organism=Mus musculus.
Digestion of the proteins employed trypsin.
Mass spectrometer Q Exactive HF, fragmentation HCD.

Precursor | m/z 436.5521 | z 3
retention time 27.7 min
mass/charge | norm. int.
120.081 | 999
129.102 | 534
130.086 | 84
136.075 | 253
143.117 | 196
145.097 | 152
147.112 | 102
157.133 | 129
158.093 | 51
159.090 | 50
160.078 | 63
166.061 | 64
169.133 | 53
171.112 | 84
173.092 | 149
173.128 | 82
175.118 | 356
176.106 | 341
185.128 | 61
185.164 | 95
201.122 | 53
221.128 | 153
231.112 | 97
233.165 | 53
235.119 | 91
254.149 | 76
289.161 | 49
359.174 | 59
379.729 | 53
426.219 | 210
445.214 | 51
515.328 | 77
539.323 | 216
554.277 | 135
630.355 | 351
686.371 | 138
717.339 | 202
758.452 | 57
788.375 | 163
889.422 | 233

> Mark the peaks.
175.118 = y1 +R; 426.219 = y3 +NH; 554.277 = y4 +Q; 717.339 = y5 +Y; 359.174 = y5^2+; 788.375 = y6 +A; 889.422 = y7 +T; 445.214 = y7^2+; 158.093 = y1-NH3; 231.112 = b2-H2O; 221.128 = a2; 143.117 = int AV-CO; 145.097 = int TA-CO; 171.112 = int AV; 173.092 = int TA; 173.128 = int VT-CO; 201.122 = int VT; 120.081 = Imm-F; 136.075 = Imm-Y

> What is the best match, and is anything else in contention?
FTAVTAYQNHR
Assignment confidence: 99%